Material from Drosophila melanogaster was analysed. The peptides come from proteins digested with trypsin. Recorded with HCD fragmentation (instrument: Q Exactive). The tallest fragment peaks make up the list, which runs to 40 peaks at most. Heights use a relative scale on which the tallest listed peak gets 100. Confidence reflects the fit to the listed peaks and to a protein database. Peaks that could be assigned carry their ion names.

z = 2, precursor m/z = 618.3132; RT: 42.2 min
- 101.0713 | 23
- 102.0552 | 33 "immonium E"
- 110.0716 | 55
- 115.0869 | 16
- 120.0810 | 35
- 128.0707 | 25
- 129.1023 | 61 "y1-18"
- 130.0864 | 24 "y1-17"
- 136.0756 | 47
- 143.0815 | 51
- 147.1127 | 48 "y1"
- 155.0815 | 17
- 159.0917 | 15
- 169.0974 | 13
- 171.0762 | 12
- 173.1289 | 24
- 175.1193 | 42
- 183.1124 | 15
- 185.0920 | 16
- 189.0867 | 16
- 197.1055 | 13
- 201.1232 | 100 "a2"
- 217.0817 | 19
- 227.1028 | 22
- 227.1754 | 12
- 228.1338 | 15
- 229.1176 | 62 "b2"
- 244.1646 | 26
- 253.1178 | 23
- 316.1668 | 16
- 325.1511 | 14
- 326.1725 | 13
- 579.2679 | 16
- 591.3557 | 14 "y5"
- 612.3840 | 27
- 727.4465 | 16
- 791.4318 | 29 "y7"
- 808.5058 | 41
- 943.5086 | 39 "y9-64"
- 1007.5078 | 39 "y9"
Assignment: VESEAELM[Oxidation]AIK
Confidence: probable
Calculated monoisotopic mass: 1234.6115 Da; Mass error: +0.3 ppm; Explained intensity: 39%; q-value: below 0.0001; From protein: Probable peptidyl-tRNA hydrolase 2 (CG1307, O97067); Taxon: Drosophila melanogaster; Order not shown by the fragments: V1-E2, S3-E4, A5-E6, L7-I10